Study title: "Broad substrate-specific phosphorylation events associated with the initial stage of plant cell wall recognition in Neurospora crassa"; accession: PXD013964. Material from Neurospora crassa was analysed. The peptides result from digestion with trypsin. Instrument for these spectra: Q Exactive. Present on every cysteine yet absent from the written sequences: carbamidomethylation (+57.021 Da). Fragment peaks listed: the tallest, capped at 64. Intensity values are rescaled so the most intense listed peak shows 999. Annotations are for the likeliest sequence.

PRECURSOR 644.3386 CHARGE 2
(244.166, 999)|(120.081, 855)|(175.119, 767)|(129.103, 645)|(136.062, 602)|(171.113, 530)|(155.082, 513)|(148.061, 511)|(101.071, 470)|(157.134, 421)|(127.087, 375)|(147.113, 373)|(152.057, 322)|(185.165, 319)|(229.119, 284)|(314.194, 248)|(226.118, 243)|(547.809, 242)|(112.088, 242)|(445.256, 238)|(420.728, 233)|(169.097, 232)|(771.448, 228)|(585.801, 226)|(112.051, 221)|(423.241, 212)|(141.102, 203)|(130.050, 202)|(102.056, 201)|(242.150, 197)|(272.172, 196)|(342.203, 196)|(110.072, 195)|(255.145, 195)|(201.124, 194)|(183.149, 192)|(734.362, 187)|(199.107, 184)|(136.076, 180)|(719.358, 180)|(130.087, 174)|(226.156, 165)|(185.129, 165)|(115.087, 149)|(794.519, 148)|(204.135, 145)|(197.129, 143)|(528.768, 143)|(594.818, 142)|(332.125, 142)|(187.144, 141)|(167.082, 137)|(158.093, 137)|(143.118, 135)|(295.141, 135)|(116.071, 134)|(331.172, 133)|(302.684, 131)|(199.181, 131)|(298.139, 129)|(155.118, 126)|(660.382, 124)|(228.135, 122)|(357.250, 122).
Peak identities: imm. Q at 101.071, y1-18 at 129.103, y1-17 at 130.087, y1 at 147.113, a2 at 171.113, b2 at 199.107, y2-18 at 226.156, y2 at 244.166, y3 at 357.250, y7 at 794.519
Proposed peptide: TPQS(ph)PLLNLPK (95%)
Modified residues: phosphorylation on S4
Monoisotopic mass: 1286.6636 Da
Mass error: -0.7 ppm
Intensity explained: 23%
Protein match: tRNA-dihydrouridine synthase 4 (NCU03195, Q7SGX4)
Organism: Neurospora crassa
Order taken from the database: T1-P2, Q3-S4, P5-N8